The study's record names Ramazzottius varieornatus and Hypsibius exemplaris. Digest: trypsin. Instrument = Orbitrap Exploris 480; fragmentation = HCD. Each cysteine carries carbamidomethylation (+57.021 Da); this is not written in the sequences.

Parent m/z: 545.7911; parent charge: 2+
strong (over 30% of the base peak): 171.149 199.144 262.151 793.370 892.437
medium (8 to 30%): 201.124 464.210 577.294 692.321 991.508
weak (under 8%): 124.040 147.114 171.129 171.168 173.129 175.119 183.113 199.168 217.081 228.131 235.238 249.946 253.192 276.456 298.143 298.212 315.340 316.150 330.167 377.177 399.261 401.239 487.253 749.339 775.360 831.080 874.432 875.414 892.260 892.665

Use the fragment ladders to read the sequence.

Neutral precursor mass: 1089.568 Da, from m/z 545.7911 at charge 2+.

y series (read from the C-terminus; start 19.018, water plus a proton):
y1 175.119: +156.101 = R
y2 262.151: +87.032 = S
y3 377.177: +115.026 = D
y4 464.210: +87.033 = S
y5 577.294: +113.084 = L/I
y6 692.321: +115.027 = D
y7 793.370: +101.049 = T
y8 892.437: +99.067 = V
y9 991.508: +99.071 = V
The whole peptide (MH+) lies 99.07 above the last y ion, matching V

b ladder, read from the N-terminal end, beginning with a proton (1.007):
b2 199.144: +198.137 = perhaps V + V
b3 298.212: +99.068 = V
b4 399.261: +101.049 = T

The peptide comes out as VVVTDISDSR, calculated mass 1089.567 Da. The masses do not tell L from I, so that choice is not read from the ladders.

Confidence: 99%
Annotated peaks:
mz,ion
171.149,a_2
173.129,VT-CO internal
175.119,y_1
183.113,VT-H2O internal
199.144,b_2
201.124,VT internal
217.081,TD internal
262.151,y_2
298.143,VTD-H2O internal
298.212,b_3
316.150,VTD internal
330.167,TDI internal
377.177,y_3
399.261,b_4
464.210,y_4
487.253,y_9-H2O^2+
577.294,y_5
692.321,y_6
775.360,y_7-H2O
793.370,y_7
874.432,y_8-H2O
875.414,y_8-NH3
892.437,y_8
991.508,y_9